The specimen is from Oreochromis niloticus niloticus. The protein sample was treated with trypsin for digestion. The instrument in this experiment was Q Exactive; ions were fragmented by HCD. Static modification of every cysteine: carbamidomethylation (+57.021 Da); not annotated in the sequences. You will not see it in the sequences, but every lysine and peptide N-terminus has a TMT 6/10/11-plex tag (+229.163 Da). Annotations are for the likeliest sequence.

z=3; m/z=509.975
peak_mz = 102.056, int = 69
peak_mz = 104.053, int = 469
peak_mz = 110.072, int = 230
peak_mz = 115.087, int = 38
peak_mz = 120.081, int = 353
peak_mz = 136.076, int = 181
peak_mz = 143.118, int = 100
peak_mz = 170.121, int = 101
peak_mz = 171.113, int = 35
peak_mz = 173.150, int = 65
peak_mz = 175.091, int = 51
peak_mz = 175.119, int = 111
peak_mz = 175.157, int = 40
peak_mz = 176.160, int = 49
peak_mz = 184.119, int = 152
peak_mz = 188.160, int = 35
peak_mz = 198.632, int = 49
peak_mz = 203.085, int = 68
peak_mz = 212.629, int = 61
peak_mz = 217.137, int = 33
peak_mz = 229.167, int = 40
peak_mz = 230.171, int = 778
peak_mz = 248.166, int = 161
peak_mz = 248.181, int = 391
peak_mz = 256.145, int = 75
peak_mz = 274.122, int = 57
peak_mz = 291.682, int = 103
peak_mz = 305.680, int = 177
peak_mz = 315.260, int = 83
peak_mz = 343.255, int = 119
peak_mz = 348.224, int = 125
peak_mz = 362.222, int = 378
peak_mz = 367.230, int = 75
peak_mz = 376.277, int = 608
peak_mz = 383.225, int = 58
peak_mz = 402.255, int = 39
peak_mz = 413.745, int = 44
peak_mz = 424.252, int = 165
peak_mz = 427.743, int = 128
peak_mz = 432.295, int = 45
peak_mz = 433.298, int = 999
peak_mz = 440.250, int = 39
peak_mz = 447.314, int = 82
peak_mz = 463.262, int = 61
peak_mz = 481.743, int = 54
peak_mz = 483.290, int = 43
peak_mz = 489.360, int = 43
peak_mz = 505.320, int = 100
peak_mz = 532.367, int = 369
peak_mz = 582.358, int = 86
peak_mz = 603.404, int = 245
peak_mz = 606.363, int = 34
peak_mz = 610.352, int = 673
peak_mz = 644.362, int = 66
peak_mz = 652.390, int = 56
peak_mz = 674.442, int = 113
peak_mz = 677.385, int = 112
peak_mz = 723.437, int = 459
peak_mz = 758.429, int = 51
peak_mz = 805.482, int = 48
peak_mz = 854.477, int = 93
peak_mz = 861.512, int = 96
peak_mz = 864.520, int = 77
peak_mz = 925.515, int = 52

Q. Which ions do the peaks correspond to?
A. 376.277 y1 +K, 433.298 y2 +G, 532.367 y3 +V, 603.404 y4 +A, 674.442 y5 +A, 805.482 y6 +M, 383.225 b1 +H(ox), 440.250 b2 +G, 256.145 b3^2 +A, 610.352 b4 +V, 305.680 b4^2, 723.437 b5 +I, 362.222 b5^2, 854.477 b6 +M, 427.743 b6^2, 925.515 b7 +A, 463.262 b7^2, 483.290 a3, 582.358 a4, 143.118 internal-AV-CO, 171.113 internal-AV, 175.091 internal-MA-CO, 203.085 internal-MA, 274.122 internal-MAA, 104.053 imm(M), 110.072 imm(H), 230.171 intact tag

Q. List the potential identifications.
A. {"H(ox)GAVIMAAVGK": "very high"}

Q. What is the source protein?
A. Hemoglobin subunit alpha-B (LOC109201896, A0A669CKH1), residues 60 to 70.

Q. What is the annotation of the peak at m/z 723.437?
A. The peak at m/z 723.437 is b5: the first 5 residues (HGAVI), charge 1+.

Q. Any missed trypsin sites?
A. None present.

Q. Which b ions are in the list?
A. b1, b2, b3, b4, b5, b6 and b7.